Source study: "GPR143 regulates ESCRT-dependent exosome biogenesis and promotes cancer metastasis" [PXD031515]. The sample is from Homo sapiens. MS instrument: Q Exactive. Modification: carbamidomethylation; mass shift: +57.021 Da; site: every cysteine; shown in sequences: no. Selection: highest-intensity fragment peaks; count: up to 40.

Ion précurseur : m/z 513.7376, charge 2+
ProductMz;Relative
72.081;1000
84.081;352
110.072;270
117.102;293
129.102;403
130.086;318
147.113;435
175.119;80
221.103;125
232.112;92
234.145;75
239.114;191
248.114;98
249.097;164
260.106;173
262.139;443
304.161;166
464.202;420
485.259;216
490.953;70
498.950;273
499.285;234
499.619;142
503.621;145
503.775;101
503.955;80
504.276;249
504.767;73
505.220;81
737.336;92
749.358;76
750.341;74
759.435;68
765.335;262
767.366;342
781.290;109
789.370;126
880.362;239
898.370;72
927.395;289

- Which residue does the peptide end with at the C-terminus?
  Lysine, K.

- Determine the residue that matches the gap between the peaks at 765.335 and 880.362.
  The step is 115.027; aspartate (D) has residue mass 115.027 and matches it.

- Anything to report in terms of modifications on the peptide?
  The answer is no.

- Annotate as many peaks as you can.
  147.113 y(1) | 262.139 y(2) | 767.366 y(6) | 927.395 y(7) | 464.202 y(7)++ | 260.106 b(2) | 765.335 b(6) | 880.362 b(7) | 129.102 y(1)-H2O | 130.086 y(1)-NH3 | 749.358 y(6)-H2O | 750.341 y(6)-NH3 | 232.112 a(2) | 737.336 a(6) | 505.220 precursor-NH3++ | 72.081 immonium V | 84.081 immonium K-NH3

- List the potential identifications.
  VCYRGEDK 0.99